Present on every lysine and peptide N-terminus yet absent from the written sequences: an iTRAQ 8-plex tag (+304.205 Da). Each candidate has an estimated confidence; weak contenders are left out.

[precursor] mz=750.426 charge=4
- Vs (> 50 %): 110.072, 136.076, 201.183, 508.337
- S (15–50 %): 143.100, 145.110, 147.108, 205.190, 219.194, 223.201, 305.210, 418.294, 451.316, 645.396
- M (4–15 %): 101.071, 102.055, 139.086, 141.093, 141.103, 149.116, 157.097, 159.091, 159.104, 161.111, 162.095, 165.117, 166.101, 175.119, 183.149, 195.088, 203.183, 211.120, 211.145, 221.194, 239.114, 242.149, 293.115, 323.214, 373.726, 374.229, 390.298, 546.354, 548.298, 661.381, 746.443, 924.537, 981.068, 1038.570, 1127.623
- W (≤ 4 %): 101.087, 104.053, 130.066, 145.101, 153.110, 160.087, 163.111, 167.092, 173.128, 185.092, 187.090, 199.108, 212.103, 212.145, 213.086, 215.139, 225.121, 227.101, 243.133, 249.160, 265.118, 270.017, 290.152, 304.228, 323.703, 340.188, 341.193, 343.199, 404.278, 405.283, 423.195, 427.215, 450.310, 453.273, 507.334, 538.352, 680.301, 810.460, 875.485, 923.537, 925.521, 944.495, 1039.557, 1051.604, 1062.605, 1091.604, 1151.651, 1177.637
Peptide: IQTYLQSTRPIIELYETHGK - secure, 99%
Chemical formula: C122[13C]14H220N34[15N]2O39 | Theoretical neutral mass: 2997.6749 Da | Intensity explained: 43% | Protein: UMP-CMP kinase (CMPK1, A0A3Q1F6W2) | Taxon: Acanthochromis polyacanthus
Assignments: 101.07 -> imm. Q | 102.06 -> imm. E | 110.07 -> imm. H | 136.08 -> imm. Y | 305.21 -> whole tag | 373.73 -> y4 2+ | 390.30 -> a1 | 418.29 -> b1 | 451.32 -> y1 | 508.34 -> y2 | 546.35 -> b2 | 645.40 -> y3 | 746.44 -> y4 | 810.46 -> b4 | 875.49 -> y5 | 923.54 -> b5 | 924.54 -> b13 2+ | 981.07 -> b14 2+ | 1051.60 -> b6 | 1062.61 -> b15 2+ | 1177.64 -> b17 2+

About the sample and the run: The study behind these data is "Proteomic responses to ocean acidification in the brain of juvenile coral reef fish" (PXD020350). The sample material stems from Acanthochromis polyacanthus. Experimental condition: material: whole brain; time: juvenile, 5 weeks old; extract: protein, tryptic peptides, SCX fractionated; mixed channels: control and elevated CO2 (short-term, long-term, inter-generational) for sensitive and tolerant parental phenotypes. Proteolysis was carried out with trypsin. Acquisition was done on Q Exactive HF.